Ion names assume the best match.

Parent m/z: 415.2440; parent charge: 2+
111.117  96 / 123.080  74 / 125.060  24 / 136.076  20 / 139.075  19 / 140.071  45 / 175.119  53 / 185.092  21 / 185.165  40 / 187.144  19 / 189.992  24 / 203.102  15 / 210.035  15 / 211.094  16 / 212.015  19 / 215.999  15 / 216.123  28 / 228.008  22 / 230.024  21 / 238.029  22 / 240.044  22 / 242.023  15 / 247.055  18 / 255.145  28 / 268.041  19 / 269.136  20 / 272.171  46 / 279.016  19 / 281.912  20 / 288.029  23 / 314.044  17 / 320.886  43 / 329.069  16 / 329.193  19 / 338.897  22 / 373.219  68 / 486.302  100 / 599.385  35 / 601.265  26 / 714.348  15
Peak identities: y4 = 486.30 | y3 = 373.22 | y1 = 175.12 | y2 = 272.17 | y5 = 599.39 | y2-17 = 255.15 | a2 = 203.10
Best hit: ETILTPR
Certainty: confident
Other candidates: none found
PTMs: none; Calculated monoisotopic mass: 828.4705 Da; Precursor error: +3.5 ppm; Bonds covered: 5 of 6; Source protein: Magnesium-protoporphyrin IX monomethyl ester [oxidative] cyclase (acsF, Q31LY2); Position in protein: 23-29; Species: Synechococcus elongatus; Residues the ladder does not order: E1-T2

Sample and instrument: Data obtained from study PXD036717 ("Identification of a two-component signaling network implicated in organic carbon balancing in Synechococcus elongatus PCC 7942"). Biological source: Synechococcus elongatus PCC 7942 = FACHB-805. Experimental condition: strain: PCC 7942; material: cells; genotype: sucrose export strain (CscB-SPS); extract: streptavidin-enriched biotinylated proteins; comparison: ManS-APEX2 bait versus parent strain without fusion. Digestion enzyme: trypsin. The experiment used Q Exactive as its mass spectrometer. Where isotope peaks gave a fragment's charge, it was converted to its singly charged m/z.